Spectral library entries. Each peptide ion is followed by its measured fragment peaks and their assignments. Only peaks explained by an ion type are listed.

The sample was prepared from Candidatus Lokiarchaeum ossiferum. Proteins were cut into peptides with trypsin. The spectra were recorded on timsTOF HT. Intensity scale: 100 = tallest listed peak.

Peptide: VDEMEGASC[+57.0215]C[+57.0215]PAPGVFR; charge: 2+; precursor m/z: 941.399
575.334 ... 100.0 <y5>
743.420 ... 46.2 <y7>
1307.472 ... 24.7 <b12>
322.184 ... 22.9 <y2>
604.231 ... 16.2 <b5>
819.316 ... 13.5 <b8>
704.311 ... 12.4 <y13 2+>
576.237 ... 11.9 <a5>
769.832 ... 10.0 <y14 2+>
1139.379 ... 9.9 <b10>
903.458 ... 8.8 <y8>
661.253 ... 7.8 <b6>
Reliability: 0.99